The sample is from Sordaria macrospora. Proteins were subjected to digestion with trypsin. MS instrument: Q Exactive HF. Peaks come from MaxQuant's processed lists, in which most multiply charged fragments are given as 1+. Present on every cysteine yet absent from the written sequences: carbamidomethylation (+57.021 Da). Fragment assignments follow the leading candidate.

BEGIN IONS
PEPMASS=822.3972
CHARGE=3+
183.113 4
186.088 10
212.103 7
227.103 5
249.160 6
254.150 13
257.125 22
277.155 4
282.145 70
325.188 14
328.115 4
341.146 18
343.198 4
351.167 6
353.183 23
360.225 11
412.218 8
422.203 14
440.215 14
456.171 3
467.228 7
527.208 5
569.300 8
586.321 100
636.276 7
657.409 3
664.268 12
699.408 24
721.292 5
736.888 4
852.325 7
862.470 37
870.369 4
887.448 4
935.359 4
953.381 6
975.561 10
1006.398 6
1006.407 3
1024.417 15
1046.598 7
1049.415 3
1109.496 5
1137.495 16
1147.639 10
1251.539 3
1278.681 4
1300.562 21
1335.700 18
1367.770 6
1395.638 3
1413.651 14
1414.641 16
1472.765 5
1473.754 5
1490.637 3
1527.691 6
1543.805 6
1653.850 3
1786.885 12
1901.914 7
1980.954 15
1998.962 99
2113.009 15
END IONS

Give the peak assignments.
360.225 [y3 +NVK]; 586.321 [y5 +PE]; 699.408 [y6 +L]; 862.470 [y7 +Y]; 975.561 [y8 +I]; 1046.598 [y9 +A]; 1147.639 [y10 +T]; 1278.681 [y11 +M]; 1335.700 [y12 +G]; 1472.765 [y13 +H]; 736.888 [y13²⁺]; 1543.805 [y14 +A]; 1786.885 [y16 +DQ]; 1901.914 [y17 +D]; 1998.962 [y18 +P]; 2113.009 [y19 +N]; 282.145 [b3 +[-17.0265]-QVA]; 353.183 [b4 +A]; 467.228 [b5 +N]; 1490.637 [b15]; 343.198 [y3-NH3]; 569.300 [y5-NH3]; 1653.850 [y15-H2O]; 1980.954 [y18-H2O]; 183.113 [a2]; 254.150 [a3]; 325.188 [a4]; 186.088 [int AN]; 212.103 [int NP]; 227.103 [int PE]; 249.160 [int IY-CO]; 257.125 [int AAN]; 277.155 [int IY]; 328.115 [int PDD]; 341.146 [int PEN]; 440.215 [int PENV]; 456.171 [int PDDQ]; 527.208 [int PDDQA]; 664.268 [int PDDQAH]

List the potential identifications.
[-17.0265]-QVAANPDDQAHGMTAIYLPENVK
Reliability: almost certain

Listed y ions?
y3, y5, y6, y7, y8, y9, y10, y11, y12, y13, y14, y16, y17, y18 and y19.